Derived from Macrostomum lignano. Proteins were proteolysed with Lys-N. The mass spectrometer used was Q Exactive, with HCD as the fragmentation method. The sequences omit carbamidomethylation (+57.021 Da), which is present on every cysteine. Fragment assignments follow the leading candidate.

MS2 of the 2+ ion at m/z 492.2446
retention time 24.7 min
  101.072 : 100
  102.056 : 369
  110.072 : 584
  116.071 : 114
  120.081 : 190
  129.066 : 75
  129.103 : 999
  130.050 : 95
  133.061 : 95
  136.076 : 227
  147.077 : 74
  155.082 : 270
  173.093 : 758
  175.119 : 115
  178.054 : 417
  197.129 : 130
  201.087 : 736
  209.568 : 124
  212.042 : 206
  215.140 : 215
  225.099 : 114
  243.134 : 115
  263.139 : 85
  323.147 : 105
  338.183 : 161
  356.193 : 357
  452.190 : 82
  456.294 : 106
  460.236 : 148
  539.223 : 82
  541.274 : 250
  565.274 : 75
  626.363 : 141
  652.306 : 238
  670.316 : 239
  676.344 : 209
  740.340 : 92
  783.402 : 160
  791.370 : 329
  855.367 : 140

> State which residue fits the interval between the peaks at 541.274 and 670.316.
For a gap of 129.042, the match is glutamate (E), with residue mass 129.043.

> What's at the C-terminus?
It is leucine or isoleucine (L/I).

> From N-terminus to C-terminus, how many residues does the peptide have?
9 residues in total.

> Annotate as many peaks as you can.
immonium Q: 101.072
immonium E: 102.056
immonium H: 110.072
a2: 173.093
b2: 201.087
GQH internal: 323.147
y3-18: 338.183
y3: 356.193
EGQH internal: 452.190
y5: 541.274
y6-18: 652.306
y6: 670.316
y7: 783.402

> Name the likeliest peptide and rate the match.
AEIEGQHSL
Chance of being right: 99%

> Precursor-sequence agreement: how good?
We calculate m/z 492.2433, so the error is +2.7 ppm.

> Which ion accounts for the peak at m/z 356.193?
m/z 356.193 is y3: the last 3 residues (HSL), charge 1+.